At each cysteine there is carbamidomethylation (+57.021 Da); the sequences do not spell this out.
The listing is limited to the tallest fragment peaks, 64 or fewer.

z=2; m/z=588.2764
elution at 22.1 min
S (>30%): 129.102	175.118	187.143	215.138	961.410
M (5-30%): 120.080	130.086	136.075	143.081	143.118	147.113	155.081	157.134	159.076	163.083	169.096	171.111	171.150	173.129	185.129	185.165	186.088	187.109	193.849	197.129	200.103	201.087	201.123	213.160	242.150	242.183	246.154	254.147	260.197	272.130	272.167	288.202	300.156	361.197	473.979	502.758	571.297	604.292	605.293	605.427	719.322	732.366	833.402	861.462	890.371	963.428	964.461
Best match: TLAGNDNEWR
ID confidence: very strong
Modifications: none; Formula: C49H74N16O18; Theoretical neutral mass: 1174.5367 Da; Mass error: +1.3 ppm; Matched intensity: 45%; Precursor neutral mass: 1174.538 Da; Order not fixed by the main ion series: T1-L2, G4-E8
Peaks accounted for:
int. LA-28: 157.134
y1: 175.118
int. LA: 185.129
a2: 187.143
b2-18: 197.129
b2: 215.138
int. LAG: 242.150
y2: 361.197
y7: 890.371
y8: 961.410

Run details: Experimental condition: material: tomb wall material. Digestion enzyme: trypsin. Data were collected on Orbitrap Exploris 480.